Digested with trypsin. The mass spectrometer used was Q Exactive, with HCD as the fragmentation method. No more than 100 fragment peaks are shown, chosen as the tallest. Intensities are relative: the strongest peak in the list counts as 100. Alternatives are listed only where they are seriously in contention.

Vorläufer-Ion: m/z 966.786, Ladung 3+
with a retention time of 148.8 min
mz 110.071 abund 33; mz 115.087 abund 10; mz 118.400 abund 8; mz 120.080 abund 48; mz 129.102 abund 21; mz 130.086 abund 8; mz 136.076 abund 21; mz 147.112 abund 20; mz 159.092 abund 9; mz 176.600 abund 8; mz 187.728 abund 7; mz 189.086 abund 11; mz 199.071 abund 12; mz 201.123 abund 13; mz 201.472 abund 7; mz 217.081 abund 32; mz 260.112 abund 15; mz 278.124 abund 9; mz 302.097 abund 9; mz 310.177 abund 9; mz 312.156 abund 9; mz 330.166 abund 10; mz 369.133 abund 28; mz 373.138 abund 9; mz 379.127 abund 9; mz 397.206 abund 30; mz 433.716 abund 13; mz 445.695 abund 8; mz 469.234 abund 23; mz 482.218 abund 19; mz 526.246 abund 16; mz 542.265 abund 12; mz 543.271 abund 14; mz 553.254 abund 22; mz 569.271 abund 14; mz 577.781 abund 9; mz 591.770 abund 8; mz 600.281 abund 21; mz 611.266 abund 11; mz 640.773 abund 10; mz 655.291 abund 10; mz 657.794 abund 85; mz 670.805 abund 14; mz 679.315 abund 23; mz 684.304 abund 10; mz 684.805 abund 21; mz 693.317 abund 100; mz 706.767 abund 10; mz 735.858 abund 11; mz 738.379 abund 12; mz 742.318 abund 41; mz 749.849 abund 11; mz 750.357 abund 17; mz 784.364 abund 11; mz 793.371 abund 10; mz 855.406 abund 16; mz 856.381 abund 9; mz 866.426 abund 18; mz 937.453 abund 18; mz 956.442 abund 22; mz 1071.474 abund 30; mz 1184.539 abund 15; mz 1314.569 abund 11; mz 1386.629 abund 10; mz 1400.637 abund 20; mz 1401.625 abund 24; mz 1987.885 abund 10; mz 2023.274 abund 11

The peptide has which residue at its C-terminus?
Lysine (K)

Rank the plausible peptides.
{"AC[Carbamidomethyl]HLAK[Carbamidomethyl]QAFDDAISELDTLSEESYK": "high, 90%"}

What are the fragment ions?
b12^2 at 693.32, b11^2 at 657.79, immonium F at 120.08, y6 at 742.32, immonium H at 110.07, internal SE at 217.08, y9 at 1071.47, y3 at 397.21, b3 at 369.13, b8^2 at 469.23, b5 at 553.25, y8 at 956.44, immonium Y at 136.08, b10^2 at 600.28, b12-NH3^2 at 684.81, y1-H2O at 129.10, y12 at 1400.64, y1 at 147.11, b4 at 482.22, b8 at 937.45, b7 at 866.43, b13^2 isotope at 750.36, y7 at 855.41, y4 at 526.25, y10 at 1184.54, internal IS at 201.12, b7^2 at 433.72, b6 at 738.38, internal SE-H2O at 199.07, b14-H2O^2 at 784.36, b11 at 1314.57, internal SE-CO at 189.09, b13^2 at 749.85, internal ISE at 330.17, y5 at 655.29, b14^2 at 793.37, b12-H2O^2 at 684.30, y2 at 310.18, internal DDA at 302.10, internal ISE-H2O at 312.16, b10-NH3^2 at 591.77, y1-NH3 at 130.09

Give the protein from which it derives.
14-3-3 family protein (DASC09_063320, A0AAV5QVW4, Saccharomycopsis crataegensis), residues 192 to 216.

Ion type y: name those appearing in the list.
y1, y2, y3, y4, y5, y6, y7, y8, y9, y10 and y12.